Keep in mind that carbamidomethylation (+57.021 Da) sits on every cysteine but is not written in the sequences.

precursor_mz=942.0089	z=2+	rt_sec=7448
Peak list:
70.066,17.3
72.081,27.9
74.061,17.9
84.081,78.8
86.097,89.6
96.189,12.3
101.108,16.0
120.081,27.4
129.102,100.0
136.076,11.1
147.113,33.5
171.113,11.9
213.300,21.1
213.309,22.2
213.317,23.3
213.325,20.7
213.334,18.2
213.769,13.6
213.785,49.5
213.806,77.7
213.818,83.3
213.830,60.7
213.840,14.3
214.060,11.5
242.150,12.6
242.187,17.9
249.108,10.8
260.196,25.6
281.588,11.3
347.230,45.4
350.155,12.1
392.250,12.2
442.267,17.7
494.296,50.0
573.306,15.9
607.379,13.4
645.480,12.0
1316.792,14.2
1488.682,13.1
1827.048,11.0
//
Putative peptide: KIEAMNSLQNFIFSLK
Match probability: 99%
Molecular formula: C86H139N21O24S
Monoisotopic mass: 1882.0023 Da
Error: +0.5 ppm
Share of listed intensity explained: 46%
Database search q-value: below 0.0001
Measured neutral mass: 1882.003 Da
Labelled peaks: 129.102: y1-18, 86.097: imm. L/I, 84.081: imm. K-17, 494.296: y4, 347.230: y3, 147.113: y1, 120.081: imm. F, 260.196: y2, 242.187: b2, 442.267: b4, 101.108: a1, 573.306: b5, 607.379: y5

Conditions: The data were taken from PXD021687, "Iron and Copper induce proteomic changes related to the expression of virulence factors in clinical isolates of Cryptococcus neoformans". The origin of the sample is Cryptococcus neoformans VNI. Conditions of this sample: strain: clinical isolate 2807 (VNI); material: cytoplasmic protein extract of yeast cells; medium: minimal medium. Proteolysis: trypsin. The data come from Q Exactive HF.